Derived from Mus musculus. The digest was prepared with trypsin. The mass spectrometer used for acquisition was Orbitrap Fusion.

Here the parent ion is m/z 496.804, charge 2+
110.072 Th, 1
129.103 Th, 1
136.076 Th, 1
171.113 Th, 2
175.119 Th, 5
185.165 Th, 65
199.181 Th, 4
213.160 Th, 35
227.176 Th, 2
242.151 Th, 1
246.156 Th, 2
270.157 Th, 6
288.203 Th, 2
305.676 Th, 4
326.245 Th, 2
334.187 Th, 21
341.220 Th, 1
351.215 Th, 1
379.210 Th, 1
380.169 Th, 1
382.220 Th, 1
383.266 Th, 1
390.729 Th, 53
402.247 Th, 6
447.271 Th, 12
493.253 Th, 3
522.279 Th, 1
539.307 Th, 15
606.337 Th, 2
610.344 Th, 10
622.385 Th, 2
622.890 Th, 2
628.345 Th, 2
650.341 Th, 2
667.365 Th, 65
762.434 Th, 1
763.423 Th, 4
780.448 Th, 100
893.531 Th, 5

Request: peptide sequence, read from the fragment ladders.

At charge 2+, a precursor m/z of 496.804 gives a neutral mass of 991.593 Da.

The y-ion series, read from the C-terminus, with a start of 19.018 (water plus a proton):
y1 175.119: +156.101 = R
y2 288.203: +113.084 = L/I
y3 402.247: +114.044 = N
y4 539.307: +137.060 = H
y5 610.344: +71.037 = A
y6 667.365: +57.021 = G
y7 780.448: +113.083 = L/I
y8 893.531: +113.083 = L/I
Delta mass, final y ion to intact peptide (MH+): 99.07 = V

b series, reading in from the N-terminus, initial value a proton (1.007):
b2 213.160: +212.153 = possibly L/I + V
b3 326.245: +113.085 = L/I
b4 383.266: +57.021 = G

The spectrum is assigned to VILGAHNIR, calculated mass 991.593 Da. The ladders do not distinguish L from I.

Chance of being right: 0.99
Assignments:
mz,ion
175.119,y1
288.203,y2
402.247,y3
539.307,y4
270.157,y4++
610.344,y5
305.676,y5++
667.365,y6
334.187,y6++
780.448,y7
390.729,y7++
893.531,y8
447.271,y8++
213.160,b2
326.245,b3
383.266,b4
522.279,y4-NH3
650.341,y6-NH3
763.423,y7-NH3
185.165,a2
171.113,int. LG
199.181,int. IL-CO
227.176,int. IL
242.151,int. LGA
379.210,int. LGAH
380.169,int. GAHN
110.072,immonium H